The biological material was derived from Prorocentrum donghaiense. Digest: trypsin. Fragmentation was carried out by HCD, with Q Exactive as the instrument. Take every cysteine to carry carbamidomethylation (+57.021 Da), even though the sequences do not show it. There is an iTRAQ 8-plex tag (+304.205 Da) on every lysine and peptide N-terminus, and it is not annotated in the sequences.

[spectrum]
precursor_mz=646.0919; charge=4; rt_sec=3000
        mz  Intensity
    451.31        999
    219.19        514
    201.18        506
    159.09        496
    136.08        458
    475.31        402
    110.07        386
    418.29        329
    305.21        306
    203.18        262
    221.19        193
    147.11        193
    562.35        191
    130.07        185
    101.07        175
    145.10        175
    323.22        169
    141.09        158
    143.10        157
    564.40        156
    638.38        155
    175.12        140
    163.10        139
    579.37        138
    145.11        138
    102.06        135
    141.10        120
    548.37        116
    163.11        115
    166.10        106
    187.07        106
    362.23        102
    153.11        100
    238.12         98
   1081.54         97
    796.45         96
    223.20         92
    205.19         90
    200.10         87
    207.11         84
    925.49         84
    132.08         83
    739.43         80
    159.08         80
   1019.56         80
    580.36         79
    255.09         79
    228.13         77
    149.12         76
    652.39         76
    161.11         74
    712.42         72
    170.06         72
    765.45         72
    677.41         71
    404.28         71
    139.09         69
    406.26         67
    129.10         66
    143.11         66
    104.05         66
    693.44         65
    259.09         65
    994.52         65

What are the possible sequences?
* LGYTGESSVQAASFNWQK [99%]

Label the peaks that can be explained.
451.31: y1 | 579.37: y2 | 765.45: y3 | 418.29: b1 | 475.31: b2 | 638.38: b3 | 739.43: b4 | 796.45: b5 | 925.49: b6 | 562.35: y2-NH3 | 994.52: b7-H2O | 1081.54: b8-H2O | 101.07: immonium Q | 102.06: immonium E | 136.08: immonium Y | 159.09: immonium W | 305.21: whole tag

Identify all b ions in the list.
b1, b2, b3, b4, b5 and b6.

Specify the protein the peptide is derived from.
ribulose-bisphosphate carboxylase (rbcL, U3NHZ5), residues 510 to 527 (other genes whose proteins hold it: 27).

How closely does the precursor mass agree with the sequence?
Calculated m/z 646.0931 implies an error of -1.9 ppm.